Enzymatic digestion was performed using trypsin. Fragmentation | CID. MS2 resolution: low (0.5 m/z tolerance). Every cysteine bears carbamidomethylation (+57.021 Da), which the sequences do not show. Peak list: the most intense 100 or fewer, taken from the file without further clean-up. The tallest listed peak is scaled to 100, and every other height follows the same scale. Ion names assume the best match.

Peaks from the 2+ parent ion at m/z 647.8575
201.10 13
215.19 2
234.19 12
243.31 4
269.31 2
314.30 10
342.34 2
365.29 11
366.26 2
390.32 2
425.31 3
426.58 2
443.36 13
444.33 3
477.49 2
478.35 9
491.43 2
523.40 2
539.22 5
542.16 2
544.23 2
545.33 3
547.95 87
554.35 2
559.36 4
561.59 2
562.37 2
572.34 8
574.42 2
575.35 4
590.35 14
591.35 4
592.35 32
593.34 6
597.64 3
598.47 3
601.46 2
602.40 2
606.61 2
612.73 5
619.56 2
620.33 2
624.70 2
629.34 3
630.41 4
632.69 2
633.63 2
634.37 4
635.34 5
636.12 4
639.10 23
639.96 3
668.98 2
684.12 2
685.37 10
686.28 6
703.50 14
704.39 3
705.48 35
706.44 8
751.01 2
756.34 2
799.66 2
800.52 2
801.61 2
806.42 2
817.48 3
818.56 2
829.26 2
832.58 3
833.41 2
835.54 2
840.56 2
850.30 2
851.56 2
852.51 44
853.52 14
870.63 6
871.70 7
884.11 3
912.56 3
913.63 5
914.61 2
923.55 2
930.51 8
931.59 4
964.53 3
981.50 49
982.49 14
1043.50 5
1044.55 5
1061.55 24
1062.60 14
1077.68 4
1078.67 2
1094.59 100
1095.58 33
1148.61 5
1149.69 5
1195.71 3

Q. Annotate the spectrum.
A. 234.19: y2 +SK | 365.29: y3 +M | 478.35: y4 +L | 592.35: y5 +N | 705.48: y6 +I | 852.51: y7 +F | 981.50: y8 +E | 1094.59: y9 +I | 547.95: y9^2+ | 201.10: b2 +TV | 314.30: b3 +I | 443.36: b4 +E | 590.35: b5 +F | 703.50: b6 +I | 817.48: b7 +N | 930.51: b8 +L | 1061.55: b9 +M | 1148.61: b10 +S | 574.42: y5-18 | 575.35: y5-17 | 835.54: y7-17 | 964.53: y8-17 | 1077.68: y9-17 | 425.31: b4-18 | 572.34: b5-18 | 685.37: b6-18 | 800.52: b7-17 | 912.56: b8-18 | 913.63: b8-17 | 1044.55: b9-17 | 639.10: parent-18^2+ | 366.26: y3 13C | 444.33: b4 13C | 591.35: b5 13C | 593.34: y5 13C | 704.39: b6 13C | 706.44: y6 13C | 853.52: y7 13C | 914.61: b8-17 13C | 931.59: b8 13C | 982.49: y8 13C | 1062.60: b9 13C | 1078.67: y9-17 13C | 1095.58: y9 13C

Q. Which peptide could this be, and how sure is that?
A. TVIEFINLMSK, 98%

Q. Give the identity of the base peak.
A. The m/z 1094.59 peak is y9, meaning the last 9 residues (IEFINLMSK), charge 1+.

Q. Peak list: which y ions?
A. y2, y3, y4, y5, y6, y7, y8 and y9.

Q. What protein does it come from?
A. Cytosol aminopeptidase (LAP, B6V946), residues 515 to 525 (shared; other genes: 3).